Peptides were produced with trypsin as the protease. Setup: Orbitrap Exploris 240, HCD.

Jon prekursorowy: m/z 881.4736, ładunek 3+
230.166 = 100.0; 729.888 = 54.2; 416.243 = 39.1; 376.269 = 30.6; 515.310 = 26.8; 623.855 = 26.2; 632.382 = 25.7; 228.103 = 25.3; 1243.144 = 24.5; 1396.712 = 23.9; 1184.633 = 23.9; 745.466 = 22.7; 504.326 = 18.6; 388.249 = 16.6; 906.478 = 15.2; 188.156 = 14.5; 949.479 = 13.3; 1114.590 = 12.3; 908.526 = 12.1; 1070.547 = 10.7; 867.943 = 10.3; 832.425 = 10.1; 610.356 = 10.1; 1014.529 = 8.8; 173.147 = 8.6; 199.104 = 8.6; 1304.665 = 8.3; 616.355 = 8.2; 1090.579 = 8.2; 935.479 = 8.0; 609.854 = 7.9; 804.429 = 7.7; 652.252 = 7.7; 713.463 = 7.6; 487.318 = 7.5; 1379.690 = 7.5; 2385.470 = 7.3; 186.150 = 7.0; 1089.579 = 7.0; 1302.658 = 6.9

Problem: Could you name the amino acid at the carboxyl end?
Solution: Lysine (K)

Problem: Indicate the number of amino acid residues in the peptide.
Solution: 16 residues long.

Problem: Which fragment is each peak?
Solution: whole tag 230.17; y1 376.27; a1 388.25; b1 416.24; a2 487.32; y2 504.33; b2 515.31; b3 616.36; b7²⁺ 623.86; y3 632.38; int(PDFEY) 652.25; b9²⁺ 729.89; y4 745.47; a5 804.43; b5 832.43; b11²⁺ 867.94; y5 908.53; b12²⁺ 949.48; y7 1184.63; y9-NH3 1379.69; y9 1396.71

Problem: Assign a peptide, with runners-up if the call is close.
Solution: (tmt)-WVTSEGK(tmt)PDFEYLQQK(tmt)
Confidence in the match: 0.99

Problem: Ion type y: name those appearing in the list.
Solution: y1, y2, y3, y4, y5, y7 and y9.

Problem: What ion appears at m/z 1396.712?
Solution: m/z: 1396.712 | Ion: y9 | Description: the last 9 residues (PDFEYLQQK), charge 1+